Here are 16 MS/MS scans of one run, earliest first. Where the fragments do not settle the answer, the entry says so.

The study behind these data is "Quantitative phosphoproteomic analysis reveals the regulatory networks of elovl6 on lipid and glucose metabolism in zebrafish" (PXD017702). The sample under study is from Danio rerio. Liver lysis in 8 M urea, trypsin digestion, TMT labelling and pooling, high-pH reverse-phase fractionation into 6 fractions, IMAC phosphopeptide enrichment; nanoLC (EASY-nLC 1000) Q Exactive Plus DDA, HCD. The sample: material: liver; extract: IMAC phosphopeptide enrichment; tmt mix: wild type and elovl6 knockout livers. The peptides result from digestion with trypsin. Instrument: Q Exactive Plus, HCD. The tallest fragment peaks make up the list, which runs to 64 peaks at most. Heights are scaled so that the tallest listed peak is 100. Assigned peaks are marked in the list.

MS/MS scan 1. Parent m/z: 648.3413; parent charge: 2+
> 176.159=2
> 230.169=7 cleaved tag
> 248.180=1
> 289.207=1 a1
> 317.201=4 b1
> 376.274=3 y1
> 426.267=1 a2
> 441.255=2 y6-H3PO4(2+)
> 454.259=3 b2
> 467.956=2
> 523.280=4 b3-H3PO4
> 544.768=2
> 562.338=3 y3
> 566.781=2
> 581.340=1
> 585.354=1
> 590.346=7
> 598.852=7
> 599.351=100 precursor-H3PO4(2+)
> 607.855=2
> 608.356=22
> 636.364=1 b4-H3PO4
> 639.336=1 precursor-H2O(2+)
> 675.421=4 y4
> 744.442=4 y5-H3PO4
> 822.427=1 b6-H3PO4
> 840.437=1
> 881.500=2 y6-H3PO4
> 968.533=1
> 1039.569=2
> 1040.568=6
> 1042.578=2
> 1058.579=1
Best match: (tmt)-SHS(ph)LGEK(tmt) (secure, 99%)

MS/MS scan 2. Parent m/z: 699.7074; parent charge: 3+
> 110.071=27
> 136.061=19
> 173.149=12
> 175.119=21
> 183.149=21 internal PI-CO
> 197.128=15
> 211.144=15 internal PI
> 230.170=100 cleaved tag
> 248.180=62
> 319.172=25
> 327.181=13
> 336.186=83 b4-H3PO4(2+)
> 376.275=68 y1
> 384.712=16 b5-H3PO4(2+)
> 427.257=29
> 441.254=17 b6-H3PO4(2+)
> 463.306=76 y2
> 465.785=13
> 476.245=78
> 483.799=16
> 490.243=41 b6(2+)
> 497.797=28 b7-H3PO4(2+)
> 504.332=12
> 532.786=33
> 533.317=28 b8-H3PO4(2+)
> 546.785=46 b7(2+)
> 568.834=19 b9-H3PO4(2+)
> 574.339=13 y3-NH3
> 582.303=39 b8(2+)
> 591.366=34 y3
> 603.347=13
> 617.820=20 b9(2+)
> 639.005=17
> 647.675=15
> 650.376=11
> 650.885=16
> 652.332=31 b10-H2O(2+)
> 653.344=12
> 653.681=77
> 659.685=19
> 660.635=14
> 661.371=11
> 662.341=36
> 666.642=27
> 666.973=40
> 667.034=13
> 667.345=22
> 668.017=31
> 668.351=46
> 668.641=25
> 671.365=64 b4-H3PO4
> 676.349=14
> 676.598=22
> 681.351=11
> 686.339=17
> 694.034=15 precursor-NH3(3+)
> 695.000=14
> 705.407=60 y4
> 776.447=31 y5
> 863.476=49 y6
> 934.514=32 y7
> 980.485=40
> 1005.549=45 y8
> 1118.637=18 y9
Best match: (tmt)-RESS(ph)PIIAASANQSK(tmt) (probable, 95%) or (tmt)-RES(ph)SPIIAASANQSK(tmt) (outside chance, 5%)
The fragments leave the site open.

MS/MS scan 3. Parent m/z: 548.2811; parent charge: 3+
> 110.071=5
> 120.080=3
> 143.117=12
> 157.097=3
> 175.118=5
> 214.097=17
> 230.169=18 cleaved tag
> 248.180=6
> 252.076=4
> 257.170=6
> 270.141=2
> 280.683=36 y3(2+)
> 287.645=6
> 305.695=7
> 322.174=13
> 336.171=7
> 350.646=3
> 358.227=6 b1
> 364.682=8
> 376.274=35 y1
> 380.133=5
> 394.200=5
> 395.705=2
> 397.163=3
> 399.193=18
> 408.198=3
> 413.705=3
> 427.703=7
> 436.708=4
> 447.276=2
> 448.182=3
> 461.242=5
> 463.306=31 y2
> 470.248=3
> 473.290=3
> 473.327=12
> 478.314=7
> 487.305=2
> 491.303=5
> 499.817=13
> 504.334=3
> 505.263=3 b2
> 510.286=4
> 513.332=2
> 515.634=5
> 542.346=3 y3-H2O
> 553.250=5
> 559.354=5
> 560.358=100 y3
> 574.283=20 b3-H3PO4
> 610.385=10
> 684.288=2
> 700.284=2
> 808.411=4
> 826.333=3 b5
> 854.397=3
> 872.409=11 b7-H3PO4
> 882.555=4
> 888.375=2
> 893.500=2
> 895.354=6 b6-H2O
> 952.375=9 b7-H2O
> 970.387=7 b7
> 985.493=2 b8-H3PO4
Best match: (tmt)-QM(ox)S(ph)PGSGIPSK(tmt) (secure, 99%)

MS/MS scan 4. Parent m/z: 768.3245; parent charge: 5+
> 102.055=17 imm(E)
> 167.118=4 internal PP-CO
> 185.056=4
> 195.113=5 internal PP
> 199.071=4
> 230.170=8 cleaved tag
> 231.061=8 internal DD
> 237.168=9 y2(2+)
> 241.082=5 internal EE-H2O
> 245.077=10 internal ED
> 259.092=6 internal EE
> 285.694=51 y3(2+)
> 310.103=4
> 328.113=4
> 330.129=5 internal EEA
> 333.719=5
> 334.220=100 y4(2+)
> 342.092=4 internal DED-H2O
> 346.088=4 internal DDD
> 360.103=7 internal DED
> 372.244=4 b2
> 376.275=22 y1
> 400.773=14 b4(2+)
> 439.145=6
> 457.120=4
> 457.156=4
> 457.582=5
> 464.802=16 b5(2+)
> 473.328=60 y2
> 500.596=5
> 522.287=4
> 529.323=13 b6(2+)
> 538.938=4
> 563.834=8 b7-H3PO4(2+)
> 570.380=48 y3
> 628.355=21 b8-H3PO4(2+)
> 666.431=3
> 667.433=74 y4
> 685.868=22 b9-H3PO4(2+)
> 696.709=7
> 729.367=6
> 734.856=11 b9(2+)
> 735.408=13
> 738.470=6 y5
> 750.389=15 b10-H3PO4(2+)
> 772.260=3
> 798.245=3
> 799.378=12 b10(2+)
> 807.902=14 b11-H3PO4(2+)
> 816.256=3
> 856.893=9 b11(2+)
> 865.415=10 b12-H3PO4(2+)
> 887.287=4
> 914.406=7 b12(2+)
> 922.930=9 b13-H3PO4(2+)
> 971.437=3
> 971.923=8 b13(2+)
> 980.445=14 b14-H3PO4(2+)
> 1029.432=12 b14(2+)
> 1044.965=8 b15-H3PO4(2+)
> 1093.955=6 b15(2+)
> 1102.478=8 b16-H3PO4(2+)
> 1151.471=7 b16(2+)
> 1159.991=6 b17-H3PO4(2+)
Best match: (tmt)-AAAK(tmt)QES(ph)EDEDDDDEDDES(ph)EEEAPPPK(tmt) (secure, 99%)

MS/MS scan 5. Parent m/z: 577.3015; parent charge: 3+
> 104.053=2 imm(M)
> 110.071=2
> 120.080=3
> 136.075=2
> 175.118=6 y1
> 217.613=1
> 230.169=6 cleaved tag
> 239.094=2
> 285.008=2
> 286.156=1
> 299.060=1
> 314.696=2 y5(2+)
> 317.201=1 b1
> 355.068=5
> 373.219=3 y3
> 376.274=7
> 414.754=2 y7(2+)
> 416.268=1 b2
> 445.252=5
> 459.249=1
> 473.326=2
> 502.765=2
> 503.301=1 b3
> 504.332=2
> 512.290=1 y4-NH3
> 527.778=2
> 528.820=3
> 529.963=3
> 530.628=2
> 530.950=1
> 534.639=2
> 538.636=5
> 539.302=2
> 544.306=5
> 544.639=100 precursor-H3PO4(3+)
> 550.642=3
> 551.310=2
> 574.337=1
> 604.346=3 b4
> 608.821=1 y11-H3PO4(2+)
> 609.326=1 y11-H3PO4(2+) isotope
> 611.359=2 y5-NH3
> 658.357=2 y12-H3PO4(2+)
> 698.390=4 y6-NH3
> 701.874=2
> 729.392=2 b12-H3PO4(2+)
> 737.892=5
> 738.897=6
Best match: (tmt)-SVSTMS(ph)LSVRPTR (probable, 95%)

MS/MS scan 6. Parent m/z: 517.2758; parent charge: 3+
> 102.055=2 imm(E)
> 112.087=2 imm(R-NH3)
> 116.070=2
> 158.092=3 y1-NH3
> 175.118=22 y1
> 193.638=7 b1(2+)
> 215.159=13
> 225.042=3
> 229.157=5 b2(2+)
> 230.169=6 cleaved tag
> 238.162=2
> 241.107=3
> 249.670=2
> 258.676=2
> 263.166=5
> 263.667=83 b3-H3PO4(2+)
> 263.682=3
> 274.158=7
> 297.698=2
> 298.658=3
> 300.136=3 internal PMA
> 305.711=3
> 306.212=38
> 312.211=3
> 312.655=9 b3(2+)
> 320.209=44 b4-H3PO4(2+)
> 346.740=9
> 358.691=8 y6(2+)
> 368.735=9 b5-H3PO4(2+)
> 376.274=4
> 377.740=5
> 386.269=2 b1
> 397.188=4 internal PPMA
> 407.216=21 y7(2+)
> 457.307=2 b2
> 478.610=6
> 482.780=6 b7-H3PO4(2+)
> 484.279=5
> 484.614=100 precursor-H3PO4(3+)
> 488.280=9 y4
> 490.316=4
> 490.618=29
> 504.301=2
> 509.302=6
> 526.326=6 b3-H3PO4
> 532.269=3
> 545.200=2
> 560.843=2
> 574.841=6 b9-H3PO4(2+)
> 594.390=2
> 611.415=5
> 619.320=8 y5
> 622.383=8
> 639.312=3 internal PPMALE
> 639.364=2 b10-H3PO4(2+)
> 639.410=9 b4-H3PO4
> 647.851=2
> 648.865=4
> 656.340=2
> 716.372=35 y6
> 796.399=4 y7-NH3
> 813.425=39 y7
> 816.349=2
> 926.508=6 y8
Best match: (tmt)-RAS(ph)LPPMALER (secure, 99%)

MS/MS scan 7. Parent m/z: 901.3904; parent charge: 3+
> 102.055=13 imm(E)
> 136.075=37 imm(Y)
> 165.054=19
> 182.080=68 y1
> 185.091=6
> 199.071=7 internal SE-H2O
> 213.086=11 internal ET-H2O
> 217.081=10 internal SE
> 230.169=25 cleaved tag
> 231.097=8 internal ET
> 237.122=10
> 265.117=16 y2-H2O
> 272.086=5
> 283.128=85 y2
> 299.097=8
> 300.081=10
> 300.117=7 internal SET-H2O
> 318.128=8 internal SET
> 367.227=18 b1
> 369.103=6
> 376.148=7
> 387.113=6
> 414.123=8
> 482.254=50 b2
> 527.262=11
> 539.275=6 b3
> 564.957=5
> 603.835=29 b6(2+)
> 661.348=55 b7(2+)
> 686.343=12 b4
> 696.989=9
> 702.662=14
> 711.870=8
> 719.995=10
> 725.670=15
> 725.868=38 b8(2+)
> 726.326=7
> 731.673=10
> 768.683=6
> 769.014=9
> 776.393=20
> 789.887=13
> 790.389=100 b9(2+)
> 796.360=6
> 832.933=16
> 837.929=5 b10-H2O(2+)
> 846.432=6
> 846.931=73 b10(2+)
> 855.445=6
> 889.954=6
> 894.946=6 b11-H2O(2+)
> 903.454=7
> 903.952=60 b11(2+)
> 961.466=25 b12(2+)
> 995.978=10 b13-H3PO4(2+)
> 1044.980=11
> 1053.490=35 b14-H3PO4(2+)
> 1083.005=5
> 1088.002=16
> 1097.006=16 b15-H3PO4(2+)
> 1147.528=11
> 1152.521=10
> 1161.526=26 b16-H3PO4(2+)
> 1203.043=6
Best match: (tmt)-HDGFYK(tmt)DEELNDS(ph)DSETY (secure, 98%)

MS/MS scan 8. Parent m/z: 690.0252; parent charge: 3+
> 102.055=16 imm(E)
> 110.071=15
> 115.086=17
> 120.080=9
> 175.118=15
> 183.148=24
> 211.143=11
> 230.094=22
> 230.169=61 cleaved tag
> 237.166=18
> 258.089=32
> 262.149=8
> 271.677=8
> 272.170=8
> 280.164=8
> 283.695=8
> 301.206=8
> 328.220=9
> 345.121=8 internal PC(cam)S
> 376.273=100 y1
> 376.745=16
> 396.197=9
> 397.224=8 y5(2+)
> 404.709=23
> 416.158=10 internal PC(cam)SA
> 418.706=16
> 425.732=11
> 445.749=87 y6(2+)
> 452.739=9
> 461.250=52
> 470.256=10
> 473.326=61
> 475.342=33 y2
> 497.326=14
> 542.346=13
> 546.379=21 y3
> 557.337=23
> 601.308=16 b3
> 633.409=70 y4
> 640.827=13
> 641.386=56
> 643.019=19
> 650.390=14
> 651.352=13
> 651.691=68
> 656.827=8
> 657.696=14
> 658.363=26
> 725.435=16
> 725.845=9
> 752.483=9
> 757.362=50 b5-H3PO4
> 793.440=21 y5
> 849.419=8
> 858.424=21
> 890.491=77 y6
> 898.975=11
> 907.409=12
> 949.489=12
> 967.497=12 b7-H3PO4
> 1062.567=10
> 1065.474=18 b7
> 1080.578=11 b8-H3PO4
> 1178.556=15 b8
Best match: (tmt)-QENSS(ph)PIIPC(cam)SAVK(tmt) (uncertain, 60%) or (tmt)-QENS(ph)SPIIPC(cam)SAVK(tmt) (outside chance, 35%)
The fragments leave the site open.

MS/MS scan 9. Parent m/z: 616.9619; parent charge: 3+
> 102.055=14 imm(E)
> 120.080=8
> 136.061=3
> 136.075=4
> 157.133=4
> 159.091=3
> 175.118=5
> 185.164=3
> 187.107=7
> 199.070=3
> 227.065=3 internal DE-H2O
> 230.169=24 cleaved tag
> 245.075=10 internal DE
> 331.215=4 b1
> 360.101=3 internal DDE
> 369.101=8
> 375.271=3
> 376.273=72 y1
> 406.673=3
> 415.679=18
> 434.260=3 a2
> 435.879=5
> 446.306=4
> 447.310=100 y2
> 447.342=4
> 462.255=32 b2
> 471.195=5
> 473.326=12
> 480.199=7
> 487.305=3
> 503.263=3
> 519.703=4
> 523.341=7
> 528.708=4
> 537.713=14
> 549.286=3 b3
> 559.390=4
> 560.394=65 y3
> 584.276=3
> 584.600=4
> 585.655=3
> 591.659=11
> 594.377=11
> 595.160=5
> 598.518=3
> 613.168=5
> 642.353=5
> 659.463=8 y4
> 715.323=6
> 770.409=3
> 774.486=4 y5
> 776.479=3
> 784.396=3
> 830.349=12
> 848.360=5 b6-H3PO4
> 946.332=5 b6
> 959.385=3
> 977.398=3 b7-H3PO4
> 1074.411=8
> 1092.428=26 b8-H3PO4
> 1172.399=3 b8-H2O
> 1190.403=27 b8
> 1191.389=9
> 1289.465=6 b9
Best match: (tmt)-TMSS(ph)DDEDVLAK(tmt) (probable, 95%)

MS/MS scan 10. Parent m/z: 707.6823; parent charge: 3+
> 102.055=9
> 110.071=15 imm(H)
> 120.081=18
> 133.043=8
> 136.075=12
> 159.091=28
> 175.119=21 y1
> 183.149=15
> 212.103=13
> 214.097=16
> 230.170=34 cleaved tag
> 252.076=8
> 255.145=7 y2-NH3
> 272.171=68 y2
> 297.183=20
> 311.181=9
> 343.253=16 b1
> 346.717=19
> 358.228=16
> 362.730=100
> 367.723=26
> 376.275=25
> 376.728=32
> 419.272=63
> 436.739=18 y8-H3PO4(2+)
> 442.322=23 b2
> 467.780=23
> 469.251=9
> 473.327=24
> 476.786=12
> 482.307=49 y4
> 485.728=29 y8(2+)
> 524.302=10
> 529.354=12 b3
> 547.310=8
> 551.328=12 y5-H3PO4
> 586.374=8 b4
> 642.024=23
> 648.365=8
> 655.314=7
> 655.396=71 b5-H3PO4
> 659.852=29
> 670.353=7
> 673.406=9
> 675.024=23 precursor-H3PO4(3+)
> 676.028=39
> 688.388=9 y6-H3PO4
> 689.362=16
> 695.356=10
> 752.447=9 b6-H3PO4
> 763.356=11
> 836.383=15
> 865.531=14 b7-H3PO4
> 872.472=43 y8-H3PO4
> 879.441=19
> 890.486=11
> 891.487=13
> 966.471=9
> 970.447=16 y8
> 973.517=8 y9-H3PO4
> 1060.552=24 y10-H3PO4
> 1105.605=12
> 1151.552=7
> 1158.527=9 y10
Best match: (tmt)-IVSGS(ph)PISTPSHS(ph)PLPR (secure, 99%)

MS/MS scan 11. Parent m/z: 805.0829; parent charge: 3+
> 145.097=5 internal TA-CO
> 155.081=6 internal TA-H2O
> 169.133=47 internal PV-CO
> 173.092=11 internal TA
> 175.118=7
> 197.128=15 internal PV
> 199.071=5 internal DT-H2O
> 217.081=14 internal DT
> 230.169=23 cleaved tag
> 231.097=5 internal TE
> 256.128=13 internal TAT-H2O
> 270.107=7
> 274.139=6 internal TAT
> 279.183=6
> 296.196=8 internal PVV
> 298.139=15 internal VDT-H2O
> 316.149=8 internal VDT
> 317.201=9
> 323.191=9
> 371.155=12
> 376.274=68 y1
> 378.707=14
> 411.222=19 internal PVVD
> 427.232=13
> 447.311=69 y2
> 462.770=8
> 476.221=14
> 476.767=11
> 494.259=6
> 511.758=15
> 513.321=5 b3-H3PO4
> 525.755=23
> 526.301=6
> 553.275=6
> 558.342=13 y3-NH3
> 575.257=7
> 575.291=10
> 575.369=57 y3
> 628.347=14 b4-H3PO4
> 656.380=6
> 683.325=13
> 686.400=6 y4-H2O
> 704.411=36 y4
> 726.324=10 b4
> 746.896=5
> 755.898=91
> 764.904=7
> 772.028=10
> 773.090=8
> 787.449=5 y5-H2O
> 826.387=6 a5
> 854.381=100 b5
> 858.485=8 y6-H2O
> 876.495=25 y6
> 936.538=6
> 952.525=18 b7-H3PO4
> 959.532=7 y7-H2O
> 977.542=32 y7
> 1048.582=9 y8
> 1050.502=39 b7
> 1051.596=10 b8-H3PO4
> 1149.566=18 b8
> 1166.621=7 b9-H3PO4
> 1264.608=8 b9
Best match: (tmt)-TLS(ph)DQPVVDTATATEQAK(tmt) (favoured, 65%) or (tmt)-T(ph)LSDQPVVDTATATEQAK(tmt) (outside chance, 30%)
The fragments leave the site open.

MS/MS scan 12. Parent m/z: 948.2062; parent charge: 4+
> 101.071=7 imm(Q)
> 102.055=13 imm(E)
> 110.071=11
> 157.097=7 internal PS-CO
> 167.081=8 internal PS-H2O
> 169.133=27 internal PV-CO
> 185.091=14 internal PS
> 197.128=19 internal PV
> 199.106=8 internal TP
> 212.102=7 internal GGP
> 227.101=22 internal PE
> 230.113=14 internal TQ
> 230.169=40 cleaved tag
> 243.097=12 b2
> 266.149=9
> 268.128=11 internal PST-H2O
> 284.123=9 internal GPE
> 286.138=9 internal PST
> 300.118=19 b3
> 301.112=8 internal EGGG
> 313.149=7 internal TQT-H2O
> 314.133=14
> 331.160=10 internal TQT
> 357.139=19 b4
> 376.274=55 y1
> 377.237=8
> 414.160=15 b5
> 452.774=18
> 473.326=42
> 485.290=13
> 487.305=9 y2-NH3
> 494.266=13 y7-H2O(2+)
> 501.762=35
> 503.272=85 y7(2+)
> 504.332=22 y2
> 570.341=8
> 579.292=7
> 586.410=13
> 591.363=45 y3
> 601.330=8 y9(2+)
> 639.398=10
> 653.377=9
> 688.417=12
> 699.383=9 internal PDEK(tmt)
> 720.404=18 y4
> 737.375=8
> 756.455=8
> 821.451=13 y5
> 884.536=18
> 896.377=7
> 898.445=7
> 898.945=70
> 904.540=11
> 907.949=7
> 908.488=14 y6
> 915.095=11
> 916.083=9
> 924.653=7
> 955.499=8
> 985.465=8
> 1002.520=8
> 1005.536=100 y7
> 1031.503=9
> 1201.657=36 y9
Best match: (ac)-AEGGGPES(ph)GNASDPDEK(tmt)PVITQTPVPSTESQK(tmt) (outside chance, 35%) or (ac)-AEGGGPESGNAS(ph)DPDEK(tmt)PVITQTPVPSTESQK(tmt) (outside chance, 30%) or (ac)-AEGGGPESGNASDPDEK(tmt)PVITQT(ph)PVPSTESQK(tmt) (outside chance, 20%) or (ac)-AEGGGPESGNASDPDEK(tmt)PVIT(ph)QTPVPSTESQK(tmt) (outside chance, 10%)
The fragments leave the site open.

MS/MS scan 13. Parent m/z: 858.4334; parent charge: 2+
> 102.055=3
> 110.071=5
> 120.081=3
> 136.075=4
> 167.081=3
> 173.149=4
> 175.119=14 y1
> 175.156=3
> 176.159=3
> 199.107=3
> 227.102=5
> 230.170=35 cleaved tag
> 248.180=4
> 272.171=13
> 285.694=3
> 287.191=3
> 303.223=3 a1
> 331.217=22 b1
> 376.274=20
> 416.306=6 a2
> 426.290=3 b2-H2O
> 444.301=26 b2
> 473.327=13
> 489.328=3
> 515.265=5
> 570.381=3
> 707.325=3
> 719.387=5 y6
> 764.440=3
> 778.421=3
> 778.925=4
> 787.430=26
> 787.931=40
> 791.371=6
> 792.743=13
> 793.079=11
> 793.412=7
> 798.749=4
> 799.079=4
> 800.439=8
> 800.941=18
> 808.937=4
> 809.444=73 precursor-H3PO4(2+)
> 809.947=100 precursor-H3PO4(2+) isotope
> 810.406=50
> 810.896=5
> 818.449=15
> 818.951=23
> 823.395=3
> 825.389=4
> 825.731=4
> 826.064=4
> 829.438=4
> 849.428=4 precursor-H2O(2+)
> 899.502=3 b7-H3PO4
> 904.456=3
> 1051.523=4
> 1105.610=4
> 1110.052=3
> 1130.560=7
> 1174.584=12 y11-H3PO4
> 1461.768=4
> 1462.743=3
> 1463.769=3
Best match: (tmt)-TLPTS(ph)TSIC(cam)SIAR (outside chance, 35%) or (tmt)-TLPTSTS(ph)IC(cam)SIAR (outside chance, 25%) or (tmt)-TLPT(ph)STSIC(cam)SIAR (outside chance, 15%) or (tmt)-TLPTST(ph)SIC(cam)SIAR (outside chance, 10%)
The fragments leave the site open.

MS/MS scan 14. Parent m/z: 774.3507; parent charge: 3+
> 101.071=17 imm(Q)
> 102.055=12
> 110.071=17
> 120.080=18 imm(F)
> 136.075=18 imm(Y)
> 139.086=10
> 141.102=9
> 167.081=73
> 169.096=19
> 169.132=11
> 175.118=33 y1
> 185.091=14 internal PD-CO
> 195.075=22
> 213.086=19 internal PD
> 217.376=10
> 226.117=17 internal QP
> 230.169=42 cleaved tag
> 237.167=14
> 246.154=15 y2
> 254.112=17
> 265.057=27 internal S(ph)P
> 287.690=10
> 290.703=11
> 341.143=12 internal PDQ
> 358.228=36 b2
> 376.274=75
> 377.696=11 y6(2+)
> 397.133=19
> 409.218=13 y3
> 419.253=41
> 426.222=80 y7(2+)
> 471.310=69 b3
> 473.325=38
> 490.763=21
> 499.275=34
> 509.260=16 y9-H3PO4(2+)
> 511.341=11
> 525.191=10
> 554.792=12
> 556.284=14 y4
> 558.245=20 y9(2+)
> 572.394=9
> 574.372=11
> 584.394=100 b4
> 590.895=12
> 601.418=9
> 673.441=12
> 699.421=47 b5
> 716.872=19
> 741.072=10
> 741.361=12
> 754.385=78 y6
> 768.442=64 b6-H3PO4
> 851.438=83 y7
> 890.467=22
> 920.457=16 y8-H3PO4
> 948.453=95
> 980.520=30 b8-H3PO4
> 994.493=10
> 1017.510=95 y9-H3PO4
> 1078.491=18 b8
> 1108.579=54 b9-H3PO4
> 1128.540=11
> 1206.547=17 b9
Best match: (tmt)-GALLDS(ph)PDQPS(ph)PPTFYAR (secure, 99%)

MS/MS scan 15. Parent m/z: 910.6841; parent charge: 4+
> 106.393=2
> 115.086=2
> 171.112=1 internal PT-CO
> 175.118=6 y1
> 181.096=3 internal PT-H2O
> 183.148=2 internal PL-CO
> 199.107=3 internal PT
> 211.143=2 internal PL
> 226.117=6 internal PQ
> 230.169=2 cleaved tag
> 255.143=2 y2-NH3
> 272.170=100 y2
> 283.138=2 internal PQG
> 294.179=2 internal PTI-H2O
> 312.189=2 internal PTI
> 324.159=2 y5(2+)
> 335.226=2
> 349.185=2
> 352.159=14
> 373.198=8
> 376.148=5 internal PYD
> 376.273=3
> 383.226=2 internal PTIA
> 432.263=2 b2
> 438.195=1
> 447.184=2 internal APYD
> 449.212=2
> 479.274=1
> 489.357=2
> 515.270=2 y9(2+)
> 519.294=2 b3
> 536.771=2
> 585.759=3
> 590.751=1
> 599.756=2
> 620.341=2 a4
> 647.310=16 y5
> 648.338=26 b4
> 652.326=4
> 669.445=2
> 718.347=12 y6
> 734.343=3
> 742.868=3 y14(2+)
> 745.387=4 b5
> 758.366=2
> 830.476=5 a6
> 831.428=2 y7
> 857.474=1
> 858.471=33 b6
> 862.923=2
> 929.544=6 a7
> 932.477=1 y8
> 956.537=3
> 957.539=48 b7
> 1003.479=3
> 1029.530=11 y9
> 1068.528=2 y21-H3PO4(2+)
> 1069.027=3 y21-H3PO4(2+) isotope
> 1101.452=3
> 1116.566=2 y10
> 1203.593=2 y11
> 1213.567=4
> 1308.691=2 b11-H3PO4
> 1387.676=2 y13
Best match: (tmt)-TTSEPLVPQGS(ph)PPTSSLS(ph)PPSSSPTIAPYDPR (uncertain, 55%) or (tmt)-TTSEPLVPQGS(ph)PPTSS(ph)LSPPSSSPTIAPYDPR (outside chance, 15%) or (tmt)-TTSEPLVPQGS(ph)PPTS(ph)SLSPPSSSPTIAPYDPR (outside chance, 15%) or (tmt)-TTSEPLVPQGS(ph)PPT(ph)SSLSPPSSSPTIAPYDPR (outside chance, 5%)
The fragments leave the site open.

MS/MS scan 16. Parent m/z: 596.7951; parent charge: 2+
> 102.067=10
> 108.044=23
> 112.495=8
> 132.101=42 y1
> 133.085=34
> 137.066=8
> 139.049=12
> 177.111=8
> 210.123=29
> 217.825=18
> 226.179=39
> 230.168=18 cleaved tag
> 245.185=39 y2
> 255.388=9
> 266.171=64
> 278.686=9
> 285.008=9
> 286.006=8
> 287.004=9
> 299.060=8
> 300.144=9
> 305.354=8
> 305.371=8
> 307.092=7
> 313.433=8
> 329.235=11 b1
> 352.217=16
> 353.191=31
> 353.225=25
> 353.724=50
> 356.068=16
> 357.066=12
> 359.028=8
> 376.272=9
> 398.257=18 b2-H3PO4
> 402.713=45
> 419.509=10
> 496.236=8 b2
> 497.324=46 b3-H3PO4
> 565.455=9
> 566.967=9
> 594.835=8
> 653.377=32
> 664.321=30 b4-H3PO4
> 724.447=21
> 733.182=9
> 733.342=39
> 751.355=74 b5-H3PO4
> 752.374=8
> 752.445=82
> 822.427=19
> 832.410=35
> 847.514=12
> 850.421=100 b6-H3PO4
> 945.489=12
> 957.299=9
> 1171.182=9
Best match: (tmt)-VS(ph)VS(ph)SVLI (favoured, 70%) or (tmt)-VS(ph)VSS(ph)VLI (outside chance, 30%)
The fragments leave the site open.